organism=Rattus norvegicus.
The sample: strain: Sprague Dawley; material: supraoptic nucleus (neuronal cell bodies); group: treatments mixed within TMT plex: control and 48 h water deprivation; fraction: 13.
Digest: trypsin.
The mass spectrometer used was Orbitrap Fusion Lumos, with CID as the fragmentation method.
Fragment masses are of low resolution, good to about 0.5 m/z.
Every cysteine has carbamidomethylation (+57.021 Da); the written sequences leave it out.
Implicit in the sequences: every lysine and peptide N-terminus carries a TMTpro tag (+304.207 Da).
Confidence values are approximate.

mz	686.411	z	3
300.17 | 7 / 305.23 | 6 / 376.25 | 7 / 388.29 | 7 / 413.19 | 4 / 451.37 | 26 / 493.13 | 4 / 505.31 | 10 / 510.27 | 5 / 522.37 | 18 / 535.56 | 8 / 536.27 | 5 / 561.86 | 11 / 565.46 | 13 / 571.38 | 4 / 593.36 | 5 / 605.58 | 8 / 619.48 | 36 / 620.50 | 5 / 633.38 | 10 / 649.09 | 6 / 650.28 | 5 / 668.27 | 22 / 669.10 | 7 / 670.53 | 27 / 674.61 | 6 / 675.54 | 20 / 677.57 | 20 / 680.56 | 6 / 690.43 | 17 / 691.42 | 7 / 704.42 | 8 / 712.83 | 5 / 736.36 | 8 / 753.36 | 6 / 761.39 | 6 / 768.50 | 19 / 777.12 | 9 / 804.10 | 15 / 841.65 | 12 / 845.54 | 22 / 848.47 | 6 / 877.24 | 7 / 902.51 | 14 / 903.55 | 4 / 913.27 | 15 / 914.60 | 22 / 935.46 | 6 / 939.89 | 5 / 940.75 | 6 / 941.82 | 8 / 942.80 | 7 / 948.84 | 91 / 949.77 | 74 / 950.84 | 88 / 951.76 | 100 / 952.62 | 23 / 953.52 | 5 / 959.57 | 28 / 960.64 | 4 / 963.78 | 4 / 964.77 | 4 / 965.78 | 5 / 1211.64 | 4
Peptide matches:
1. AEQAGSSKPAAK, 99%
Calculated monoisotopic mass: 2056.2098 Da
Intensity explained: 23%
Backbone bonds with an ion: 11 of 11
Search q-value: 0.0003
Protein: Protein bassoon (Bsn, O88778)
Protein positions: 3853-3864
Residues the ladder does not order: none
Explained peaks: 451.37 = y1, 677.57 = y8^2, 675.54 = b8-18^2, 522.37 = y2, 690.43 = y4, 804.10 = b11^2, 841.65 = y11^2, 561.86 = y5^2, 633.38 = b3, 505.31 = b2, 777.12 = y10^2, 605.58 = y6^2, 704.42 = b4, 376.25 = b1, 691.42 = y4 M+1, 935.46 = b7, 761.39 = b5, 848.47 = b6, 649.09 = y7^2, 593.36 = y3